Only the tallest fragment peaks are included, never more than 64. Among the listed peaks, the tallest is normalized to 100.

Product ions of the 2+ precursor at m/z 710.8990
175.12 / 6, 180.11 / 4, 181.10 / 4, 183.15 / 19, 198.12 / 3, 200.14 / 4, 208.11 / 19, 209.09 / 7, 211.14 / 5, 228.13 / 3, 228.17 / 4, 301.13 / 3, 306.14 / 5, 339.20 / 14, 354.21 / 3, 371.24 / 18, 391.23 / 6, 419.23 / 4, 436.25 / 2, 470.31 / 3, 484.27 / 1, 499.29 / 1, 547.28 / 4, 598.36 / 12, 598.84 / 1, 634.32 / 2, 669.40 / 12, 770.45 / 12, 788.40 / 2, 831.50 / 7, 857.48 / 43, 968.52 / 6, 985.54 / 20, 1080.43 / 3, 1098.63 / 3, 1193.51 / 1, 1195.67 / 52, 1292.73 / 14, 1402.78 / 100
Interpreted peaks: {"175.12": "y1+", "183.15": "internal PI-CO", "198.12": "a2+", "208.11": "b2-H2O+", "209.09": "b2-NH3+", "211.14": "internal PI", "228.13": "internal GAV", "306.14": "b3-NH3+", "339.20": "internal PIQ", "354.21": "y3-NH3+", "371.24": "y3+", "419.23": "b4-NH3+", "436.25": "b4+", "470.31": "y4+", "484.27": "y10-H2O++", "547.28": "b5-NH3+", "598.36": "y6+", "634.32": "b6-NH3+", "669.40": "y7+", "770.45": "y8+", "857.48": "y9+", "968.52": "y10-NH3+", "985.54": "y10+", "1098.63": "y11+", "1195.67": "y12+", "1292.73": "y13+"}
First choice: QPPIQSTAGAVPVR
Chance of being right: 99%
Modifications: none
Elemental formula: C62H105N19O19
Precursor mass error: +0.0 ppm
Matched intensity: 67%
Backbone bonds with an ion: 11 of 13
Protein: Microfibrillar-associated protein 1 (MFAP1, P55081)

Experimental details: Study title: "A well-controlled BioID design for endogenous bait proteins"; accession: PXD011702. The sample was sourced from Homo sapiens. Sample conditions: strain: HCT116; material: cells; treatment: doxorubicin and biotin; dose: doxorubicin 1 µM; biotin 50 µM; time: 24 h; medium: McCoy's 5A with dialyzed FBS; extract: streptavidin enrichment of biotinylated proteins. Proteins were subjected to digestion with trypsin. Source instrument: Q Exactive. Where isotope peaks gave a fragment's charge, it was converted to its singly charged m/z.